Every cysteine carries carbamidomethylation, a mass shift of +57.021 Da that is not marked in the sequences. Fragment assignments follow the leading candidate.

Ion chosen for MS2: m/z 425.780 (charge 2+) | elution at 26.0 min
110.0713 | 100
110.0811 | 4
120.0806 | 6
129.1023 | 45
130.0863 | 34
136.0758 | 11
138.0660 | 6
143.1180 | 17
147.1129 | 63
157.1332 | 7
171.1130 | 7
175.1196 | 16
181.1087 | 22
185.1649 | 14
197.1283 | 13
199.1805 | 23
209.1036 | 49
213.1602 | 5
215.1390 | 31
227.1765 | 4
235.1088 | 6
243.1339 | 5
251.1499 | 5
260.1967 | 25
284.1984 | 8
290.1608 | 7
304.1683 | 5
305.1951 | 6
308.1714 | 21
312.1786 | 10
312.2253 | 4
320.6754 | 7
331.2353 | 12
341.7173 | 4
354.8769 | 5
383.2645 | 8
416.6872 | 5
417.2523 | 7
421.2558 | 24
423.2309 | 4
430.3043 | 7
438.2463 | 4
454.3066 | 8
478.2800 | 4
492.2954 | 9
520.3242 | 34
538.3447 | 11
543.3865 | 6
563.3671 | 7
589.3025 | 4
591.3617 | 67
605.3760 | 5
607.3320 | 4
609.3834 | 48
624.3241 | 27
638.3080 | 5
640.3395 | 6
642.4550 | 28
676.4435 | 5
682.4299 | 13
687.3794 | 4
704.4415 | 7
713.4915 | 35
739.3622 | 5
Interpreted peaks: y(1) (147.1129); y(2) (260.1967); y(3) (331.2353); y(4) (430.3043); y(5) (543.3865); y(6) (642.4550); y(7) (713.4915); b(2) (209.1036); b(3) (308.1714); b(4) (421.2558); b(5) (520.3242); b(6) (591.3617); b(7) (704.4415); y(1)-H2O (129.1023); y(1)-NH3 (130.0863); b(3)-H2O (290.1608); a(2) (181.1087); a(6) (563.3671); int(AV-CO) (143.1180); int(AV) (171.1130); int(VL-CO) (185.1649); int(VL) (213.1602); int(AVL) (284.1984); int(AVLV) (383.2645); imm. H (110.0713)
Interpretation: HAVLVALK 99%
Modified residues: none
Theoretical neutral mass: 849.5436 Da
Termini: one end was not made by the enzyme
Residues the ladder does not order: none

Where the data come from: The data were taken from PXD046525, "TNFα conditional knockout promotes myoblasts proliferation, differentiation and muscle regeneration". The sample derives from Mus musculus. Experimental condition: material: primary myoblasts; genotype: floxed control (Tnf flox); time: 2 days differentiation; extract: cytoplasmic protein fraction. Proteins were subjected to digestion with trypsin. Instrument used: Orbitrap Exploris 480. Fragmentation used: HCD.